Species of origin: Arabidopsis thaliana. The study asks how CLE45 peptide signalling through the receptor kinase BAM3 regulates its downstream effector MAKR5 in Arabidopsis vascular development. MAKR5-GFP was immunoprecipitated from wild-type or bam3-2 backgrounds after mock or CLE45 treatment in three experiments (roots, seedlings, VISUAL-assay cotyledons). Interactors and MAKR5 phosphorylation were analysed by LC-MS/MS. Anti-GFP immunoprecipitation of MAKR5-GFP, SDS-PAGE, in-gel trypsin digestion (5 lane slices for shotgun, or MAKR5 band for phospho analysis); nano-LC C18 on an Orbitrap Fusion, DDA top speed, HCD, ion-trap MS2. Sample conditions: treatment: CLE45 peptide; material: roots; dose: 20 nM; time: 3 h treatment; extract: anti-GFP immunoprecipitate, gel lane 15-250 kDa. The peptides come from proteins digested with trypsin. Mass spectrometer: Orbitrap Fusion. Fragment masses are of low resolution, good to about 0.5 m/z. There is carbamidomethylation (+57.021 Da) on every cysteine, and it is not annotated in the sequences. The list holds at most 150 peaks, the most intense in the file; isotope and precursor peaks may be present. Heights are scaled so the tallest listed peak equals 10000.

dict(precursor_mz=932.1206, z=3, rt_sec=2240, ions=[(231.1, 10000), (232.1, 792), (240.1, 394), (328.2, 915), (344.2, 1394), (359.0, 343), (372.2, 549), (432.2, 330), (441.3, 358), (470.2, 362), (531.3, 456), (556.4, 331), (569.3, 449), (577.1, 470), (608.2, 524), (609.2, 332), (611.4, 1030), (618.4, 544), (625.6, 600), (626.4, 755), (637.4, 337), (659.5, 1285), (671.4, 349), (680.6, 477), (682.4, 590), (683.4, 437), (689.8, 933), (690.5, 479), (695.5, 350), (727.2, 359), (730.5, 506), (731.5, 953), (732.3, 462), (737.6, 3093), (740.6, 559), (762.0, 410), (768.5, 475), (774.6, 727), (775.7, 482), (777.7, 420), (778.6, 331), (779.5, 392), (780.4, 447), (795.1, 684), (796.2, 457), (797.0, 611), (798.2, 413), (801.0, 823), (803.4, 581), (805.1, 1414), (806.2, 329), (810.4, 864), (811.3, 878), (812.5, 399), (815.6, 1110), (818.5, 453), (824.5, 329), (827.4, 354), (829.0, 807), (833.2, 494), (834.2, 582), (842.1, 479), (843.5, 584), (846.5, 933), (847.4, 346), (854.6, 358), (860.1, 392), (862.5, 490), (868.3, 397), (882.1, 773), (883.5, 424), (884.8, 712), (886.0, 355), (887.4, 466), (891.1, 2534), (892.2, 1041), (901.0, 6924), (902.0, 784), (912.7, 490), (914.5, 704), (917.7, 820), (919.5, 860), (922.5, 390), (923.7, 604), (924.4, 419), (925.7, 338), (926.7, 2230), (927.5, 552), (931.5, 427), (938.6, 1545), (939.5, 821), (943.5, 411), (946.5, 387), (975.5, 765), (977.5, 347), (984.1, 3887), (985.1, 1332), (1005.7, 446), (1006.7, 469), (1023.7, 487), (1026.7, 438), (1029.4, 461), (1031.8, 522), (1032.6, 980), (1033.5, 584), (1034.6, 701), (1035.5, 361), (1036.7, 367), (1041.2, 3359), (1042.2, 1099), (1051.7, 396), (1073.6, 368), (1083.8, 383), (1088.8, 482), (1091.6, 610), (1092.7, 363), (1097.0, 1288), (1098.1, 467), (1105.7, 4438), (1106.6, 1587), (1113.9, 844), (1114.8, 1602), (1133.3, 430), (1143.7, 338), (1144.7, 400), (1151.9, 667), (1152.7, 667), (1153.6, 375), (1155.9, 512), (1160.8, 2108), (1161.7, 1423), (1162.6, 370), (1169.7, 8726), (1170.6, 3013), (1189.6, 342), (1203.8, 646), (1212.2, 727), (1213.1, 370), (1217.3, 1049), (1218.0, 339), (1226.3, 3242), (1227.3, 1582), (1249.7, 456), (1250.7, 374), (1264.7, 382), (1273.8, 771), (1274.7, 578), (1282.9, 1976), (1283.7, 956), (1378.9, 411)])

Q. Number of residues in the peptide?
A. 27 residues long.

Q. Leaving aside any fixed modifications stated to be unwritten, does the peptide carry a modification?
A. None to report.

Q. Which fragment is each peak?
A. 231.1 [y2] | 328.2 [b3] | 344.2 [y3] | 569.3 [b6] | 626.4 [b7] | 689.8 [b14^2+] | 731.5 [b15-H2O^2+ or b22-H2O^3+] | 737.6 [b22^3+] | 805.1 [b16^2+] | 810.4 [b9] | 891.1 [b18^2+] | 917.7 [b19-H2O^2+] | 926.7 [b19^2+] | 938.6 [b10] | 939.5 [b10 isotope] | 943.5 [y8] | 984.1 [b20^2+] | 1041.2 [b21^2+] | 1097.0 [b22-NH3^2+ or b22-H2O^2+] | 1105.7 [b22^2+] | 1113.9 [y21^2+] | 1160.8 [b23-H2O^2+] | 1169.7 [b23^2+] | 1217.3 [b24-H2O^2+] | 1226.3 [b24^2+] | 1249.7 [b13] | 1250.7 [b13 isotope] | 1282.9 [b25^2+] | 1378.9 [b14]

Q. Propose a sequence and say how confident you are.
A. KQAPGSGPSKPTIETEGDADNEQILPD
Probability correct: 99%

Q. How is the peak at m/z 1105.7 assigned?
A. Peak at m/z 1105.7, assigned b22^2+: the first 22 residues (KQAPGSGPSKPTIETEGDADNE), charge 2+.

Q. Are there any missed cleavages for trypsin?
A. Total missed: 1 (after K1).

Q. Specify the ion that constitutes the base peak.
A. mz=231.1; ion=y2; description=the last 2 residues (PD), charge 1+

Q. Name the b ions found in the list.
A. b3, b6, b7, b9, b10, b13, b14, b16, b18, b19, b20, b21, b22, b23, b24 and b25.